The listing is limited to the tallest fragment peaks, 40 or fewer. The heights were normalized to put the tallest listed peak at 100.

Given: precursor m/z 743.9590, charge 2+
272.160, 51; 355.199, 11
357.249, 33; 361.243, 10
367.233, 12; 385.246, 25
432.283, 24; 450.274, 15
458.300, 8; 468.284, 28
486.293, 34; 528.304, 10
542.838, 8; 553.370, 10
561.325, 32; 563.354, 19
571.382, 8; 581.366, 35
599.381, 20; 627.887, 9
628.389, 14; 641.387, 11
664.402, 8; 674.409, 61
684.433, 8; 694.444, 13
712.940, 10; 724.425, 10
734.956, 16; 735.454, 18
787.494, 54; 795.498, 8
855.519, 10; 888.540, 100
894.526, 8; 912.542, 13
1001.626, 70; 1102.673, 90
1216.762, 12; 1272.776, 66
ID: TIGLTLTLLEALTK
Confidence: 99%
Modified residues: none | Calculated mass: 1485.9018 Da | Bonds covered: 10 of 13 | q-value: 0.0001 | Residues the ladder does not order: T1-I2, L12-K14
Interpreted peaks:
ion	m/z
b3	272.16
a4	357.25
y3	361.24
b4-H2O	367.23
b4	385.25
y4	432.28
a5	458.30
b5-H2O	468.28
b5	486.29
y10-H2O^2	542.84
y5	561.33
a6	571.38
b6-H2O	581.37
b6	599.38
y12-H2O^2	627.89
y12-H2O^2+i	628.39
y6	674.41
y13-H2O^2	684.43
precursor-H2O^2	734.96
precursor-H2O^2+i	735.45
y7	787.49
b8-H2O	795.50
y8	888.54
y9	1001.63
y10	1102.67
y12	1272.78

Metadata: Sample origin: Adineta vaga. Peptides were generated by digestion with trypsin. The instrument in this experiment was timsTOF Pro.